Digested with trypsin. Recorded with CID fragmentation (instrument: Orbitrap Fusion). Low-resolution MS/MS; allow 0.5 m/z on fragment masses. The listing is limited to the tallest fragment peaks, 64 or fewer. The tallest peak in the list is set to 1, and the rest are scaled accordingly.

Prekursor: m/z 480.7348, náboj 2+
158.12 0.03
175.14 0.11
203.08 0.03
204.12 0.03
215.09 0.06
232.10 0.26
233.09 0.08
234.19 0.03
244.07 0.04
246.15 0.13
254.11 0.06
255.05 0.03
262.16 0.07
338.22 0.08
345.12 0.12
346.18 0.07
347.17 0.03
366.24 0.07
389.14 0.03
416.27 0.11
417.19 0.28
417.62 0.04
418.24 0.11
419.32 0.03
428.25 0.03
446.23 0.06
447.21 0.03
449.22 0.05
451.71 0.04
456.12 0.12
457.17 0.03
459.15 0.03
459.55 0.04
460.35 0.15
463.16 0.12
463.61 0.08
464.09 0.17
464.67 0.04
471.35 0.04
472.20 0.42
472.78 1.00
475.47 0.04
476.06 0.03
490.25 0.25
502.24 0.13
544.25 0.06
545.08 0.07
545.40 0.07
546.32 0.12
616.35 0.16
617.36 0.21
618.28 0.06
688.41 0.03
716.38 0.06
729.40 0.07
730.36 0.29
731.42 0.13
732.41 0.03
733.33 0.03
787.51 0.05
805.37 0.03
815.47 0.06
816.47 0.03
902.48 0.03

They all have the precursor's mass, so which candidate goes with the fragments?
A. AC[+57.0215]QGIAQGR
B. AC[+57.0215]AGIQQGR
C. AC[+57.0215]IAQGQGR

C: AC[+57.0215]IAQGQGR. Matched b and y ions by option: 5 for A, 4 for B and 9 for C.

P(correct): 99%
What each peak is:
* 417.19 = y4
* 232.10 = b2 or y2
* 616.35 = y6
* 345.12 = b3
* 416.27 = b4
* 175.14 = y1
* 545.40 = y5
* 544.25 = b5
* 158.12 = y1-17